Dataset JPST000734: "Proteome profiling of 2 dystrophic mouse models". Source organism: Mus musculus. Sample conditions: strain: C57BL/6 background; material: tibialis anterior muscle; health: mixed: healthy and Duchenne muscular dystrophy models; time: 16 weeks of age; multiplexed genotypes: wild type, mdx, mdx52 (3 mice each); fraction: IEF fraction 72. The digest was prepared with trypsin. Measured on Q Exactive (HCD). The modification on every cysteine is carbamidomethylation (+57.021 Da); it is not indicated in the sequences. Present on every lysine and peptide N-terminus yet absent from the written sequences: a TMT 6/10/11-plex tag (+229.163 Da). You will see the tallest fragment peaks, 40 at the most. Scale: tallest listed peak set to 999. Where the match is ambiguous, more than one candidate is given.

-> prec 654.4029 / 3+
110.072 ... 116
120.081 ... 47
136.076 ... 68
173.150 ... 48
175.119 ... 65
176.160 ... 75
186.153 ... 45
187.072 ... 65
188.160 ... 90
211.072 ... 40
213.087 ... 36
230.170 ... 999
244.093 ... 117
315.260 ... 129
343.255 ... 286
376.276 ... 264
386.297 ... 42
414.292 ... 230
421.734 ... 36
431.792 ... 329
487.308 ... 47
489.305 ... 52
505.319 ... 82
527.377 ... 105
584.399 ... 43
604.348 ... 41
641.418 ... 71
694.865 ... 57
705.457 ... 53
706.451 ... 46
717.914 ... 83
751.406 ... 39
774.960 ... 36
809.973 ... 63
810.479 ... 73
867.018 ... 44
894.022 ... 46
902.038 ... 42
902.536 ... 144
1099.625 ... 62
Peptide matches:
1) LALGGLTEDKEK, high
Calculated monoisotopic mass: 1960.1813 Da; Mass error: +2.8 ppm; Share of listed intensity explained: 69%; Observed mass: 1960.187 Da; Residues the ladder does not order: T7-E8
Labelled peaks: 230.170 is tag ion | 431.792 is y_3^2 | 343.255 is b_1 | 376.276 is y_1 | 414.292 is b_2 | 315.260 is a_1 | 527.377 is b_3 | 717.914 is y_9^2 | 505.319 is y_2 | 810.479 is y_11^2 isotope | 641.418 is b_5 | 809.973 is y_11^2 | 1099.625 is b_9 | 489.305 is y_4^2 | 487.308 is y_2-H2O | 584.399 is b_4 | 386.297 is a_2 | 604.348 is y_6^2